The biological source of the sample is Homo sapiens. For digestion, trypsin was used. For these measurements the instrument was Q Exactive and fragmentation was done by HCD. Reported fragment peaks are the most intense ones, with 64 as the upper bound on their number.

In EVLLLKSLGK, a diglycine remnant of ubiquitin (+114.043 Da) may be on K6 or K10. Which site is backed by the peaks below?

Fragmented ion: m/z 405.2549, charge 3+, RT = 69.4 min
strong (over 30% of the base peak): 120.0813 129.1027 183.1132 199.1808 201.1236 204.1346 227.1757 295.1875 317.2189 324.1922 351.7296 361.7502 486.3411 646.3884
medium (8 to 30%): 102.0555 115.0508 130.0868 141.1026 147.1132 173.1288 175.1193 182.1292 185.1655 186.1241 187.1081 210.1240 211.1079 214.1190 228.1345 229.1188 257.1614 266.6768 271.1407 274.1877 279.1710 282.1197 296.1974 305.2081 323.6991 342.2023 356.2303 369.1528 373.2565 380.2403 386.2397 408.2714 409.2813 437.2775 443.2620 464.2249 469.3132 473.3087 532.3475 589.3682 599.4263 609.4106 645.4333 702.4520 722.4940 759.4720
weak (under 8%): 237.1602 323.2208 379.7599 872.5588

On the basis of y1 at 147.1132, y2 at 204.1346 and y3 at 317.2189, the site that fits is K6, not K10. The modification is placed on K6, which gives EVLLLK(gg)SLGK.

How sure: 99%
Fragment matches:
204.1346: y2
201.1236: a2
129.1027: y1-H2O
324.1922: b3-H2O
646.3884: y5
317.2189: y3
147.1132: y1
186.1241: y2-H2O
380.2403: y6++
759.4720: y6
229.1188: b2
437.2775: b4-H2O
130.0868: y1-NH3
211.1079: b2-H2O
323.6991: y5++
443.2620: internal-LK(gg)S
469.3132: internal-LLK(gg)
187.1081: y2-NH3
102.0555: a1
386.2397: y4-H2O
342.2023: b3
872.5588: y7